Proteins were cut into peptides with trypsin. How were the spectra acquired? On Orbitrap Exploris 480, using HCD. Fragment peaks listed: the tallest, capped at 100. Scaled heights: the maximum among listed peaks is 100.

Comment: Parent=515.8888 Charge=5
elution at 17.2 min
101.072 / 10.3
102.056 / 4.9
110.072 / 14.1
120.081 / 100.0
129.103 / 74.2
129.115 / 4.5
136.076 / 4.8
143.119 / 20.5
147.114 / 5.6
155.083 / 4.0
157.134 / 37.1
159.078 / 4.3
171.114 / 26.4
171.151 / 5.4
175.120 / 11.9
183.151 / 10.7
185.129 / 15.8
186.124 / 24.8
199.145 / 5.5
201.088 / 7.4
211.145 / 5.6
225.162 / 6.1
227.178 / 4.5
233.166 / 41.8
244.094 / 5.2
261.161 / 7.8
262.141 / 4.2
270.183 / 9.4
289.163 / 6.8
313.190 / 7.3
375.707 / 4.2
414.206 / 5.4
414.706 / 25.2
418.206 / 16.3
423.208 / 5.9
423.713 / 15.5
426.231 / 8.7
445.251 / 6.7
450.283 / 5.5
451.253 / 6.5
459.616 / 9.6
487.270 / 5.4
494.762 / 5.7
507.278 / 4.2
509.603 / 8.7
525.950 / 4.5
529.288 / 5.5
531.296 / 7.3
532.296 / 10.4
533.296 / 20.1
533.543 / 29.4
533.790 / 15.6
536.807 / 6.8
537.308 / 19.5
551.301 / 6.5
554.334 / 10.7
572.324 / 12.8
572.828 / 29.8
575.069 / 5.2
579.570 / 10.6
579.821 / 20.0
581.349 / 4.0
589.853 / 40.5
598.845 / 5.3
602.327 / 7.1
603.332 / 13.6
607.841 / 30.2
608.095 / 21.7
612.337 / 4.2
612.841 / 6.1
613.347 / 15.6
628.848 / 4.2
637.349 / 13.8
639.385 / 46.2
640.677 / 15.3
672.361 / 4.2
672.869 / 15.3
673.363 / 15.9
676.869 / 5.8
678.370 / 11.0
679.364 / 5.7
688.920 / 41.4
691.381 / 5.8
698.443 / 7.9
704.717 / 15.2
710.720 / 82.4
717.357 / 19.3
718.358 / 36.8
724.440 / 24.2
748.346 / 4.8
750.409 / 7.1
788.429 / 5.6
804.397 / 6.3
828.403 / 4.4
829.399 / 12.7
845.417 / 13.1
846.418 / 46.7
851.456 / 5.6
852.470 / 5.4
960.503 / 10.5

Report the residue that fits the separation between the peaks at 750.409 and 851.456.
The spacing of 101.047 matches threonine (T), whose residue mass is 101.048.

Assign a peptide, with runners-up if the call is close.
FLGKPLSEKSHHLLHTHYFKR
Confidence in the match: 0.99

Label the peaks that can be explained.
102.056 [E immonium], 110.072 [H immonium], 120.081 [F immonium], 129.115 [R immonium], 136.076 [Y immonium], 175.120 [y1], 233.166 [a2], 261.161 [b2], 375.707 [y5^2], 426.231 [y6^2], 450.283 [y3], 451.253 [y10^3], 494.762 [y7^2], 525.950 [y12^3], 551.301 [y8^2], 598.845 [y9-H2O^2], 607.841 [y9^2], 612.841 [b11^2], 613.347 [y4], 639.385 [b6-NH3], 640.677 [y15^3], 672.361 [b12-H2O^2], 678.370 [y16^3], 710.720 [y17^3], 750.409 [y5], 788.429 [y12^2], 851.456 [y6], 852.470 [y13^2], 960.503 [y15^2]
Looks chimeric with: AIQDAIENR/2 at m/z 515.27, with 185.129 [b2], 289.163 [y2], 313.190 [b3], 418.206 [y3], 602.327 [y5], 612.337 [b6], 717.357 [y6], 845.417 [y7]